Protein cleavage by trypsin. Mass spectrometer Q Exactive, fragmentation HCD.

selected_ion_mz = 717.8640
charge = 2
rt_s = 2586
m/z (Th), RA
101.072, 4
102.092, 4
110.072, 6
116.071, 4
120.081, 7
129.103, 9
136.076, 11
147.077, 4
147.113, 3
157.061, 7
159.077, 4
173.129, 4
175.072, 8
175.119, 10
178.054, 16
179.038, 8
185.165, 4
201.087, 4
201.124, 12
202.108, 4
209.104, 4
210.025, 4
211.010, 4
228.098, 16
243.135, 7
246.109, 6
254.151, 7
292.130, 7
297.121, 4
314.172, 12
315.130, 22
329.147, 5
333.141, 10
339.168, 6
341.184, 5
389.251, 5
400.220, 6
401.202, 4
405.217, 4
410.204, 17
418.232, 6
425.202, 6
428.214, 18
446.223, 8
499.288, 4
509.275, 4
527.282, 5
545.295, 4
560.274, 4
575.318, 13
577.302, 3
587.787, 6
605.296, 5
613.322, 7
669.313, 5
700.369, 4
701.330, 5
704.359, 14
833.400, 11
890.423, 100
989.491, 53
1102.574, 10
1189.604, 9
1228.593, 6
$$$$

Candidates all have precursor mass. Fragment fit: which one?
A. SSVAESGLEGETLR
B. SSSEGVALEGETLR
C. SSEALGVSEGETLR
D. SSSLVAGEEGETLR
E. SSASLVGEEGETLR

It's E: SSASLVGEEGETLR.

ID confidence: confident, 99%
Interpreted peaks: y8+ 890.423; y9+ 989.491; b4-H2O+ 315.130; b5-H2O+ 428.214; b3-H2O+ 228.098; y6+ 704.359; y5+ 575.318; internal-SL 201.124; y7+ 833.400; y10+ 1102.574; y1+ 175.119; b4+ 333.141; y11+ 1189.604; b5+ 446.223; b2+ 175.072; b2-H2O+ 157.061; a5+ 418.232; b3+ 246.109; b6-H2O+ 527.282; y3+ 389.251; internal-SL-CO 173.129; internal-SA 159.077; b6+ 545.295; a2+ 147.077; internal-GETL 401.202